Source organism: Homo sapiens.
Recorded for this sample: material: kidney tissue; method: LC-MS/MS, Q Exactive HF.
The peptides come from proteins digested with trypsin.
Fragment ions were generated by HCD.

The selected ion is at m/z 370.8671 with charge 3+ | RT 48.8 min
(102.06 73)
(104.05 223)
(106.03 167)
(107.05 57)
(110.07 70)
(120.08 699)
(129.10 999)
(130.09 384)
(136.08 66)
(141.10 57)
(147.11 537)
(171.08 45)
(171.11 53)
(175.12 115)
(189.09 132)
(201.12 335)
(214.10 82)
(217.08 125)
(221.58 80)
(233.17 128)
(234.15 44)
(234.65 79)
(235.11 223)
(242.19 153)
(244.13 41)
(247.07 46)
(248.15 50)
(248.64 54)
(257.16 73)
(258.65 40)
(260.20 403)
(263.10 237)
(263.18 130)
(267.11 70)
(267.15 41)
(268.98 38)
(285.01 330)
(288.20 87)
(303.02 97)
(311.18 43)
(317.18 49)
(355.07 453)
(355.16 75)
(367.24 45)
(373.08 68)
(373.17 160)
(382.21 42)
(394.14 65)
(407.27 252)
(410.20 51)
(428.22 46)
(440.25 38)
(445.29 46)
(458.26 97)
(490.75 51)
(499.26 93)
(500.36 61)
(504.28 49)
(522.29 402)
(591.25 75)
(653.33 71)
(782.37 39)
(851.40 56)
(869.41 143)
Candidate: LKSEMDFLK
P(correct): 99%
Mass error: +0.3 ppm; Share of listed intensity explained: 52%; Stretches of unproven order: none
What each peak is:
129.10,y1-H2O
120.08,imm(F)
147.11,y1
260.20,y2
522.29,y4
130.09,y1-NH3
407.27,y3
104.05,imm(M)
242.19,b2
869.41,y7
458.26,b4
499.26,y8^2+
102.06,imm(E)
653.33,y5
394.14,internal MDF
851.40,b7
490.75,y8-NH3^2+
504.28,y4-H2O
782.37,y6
440.25,b4-H2O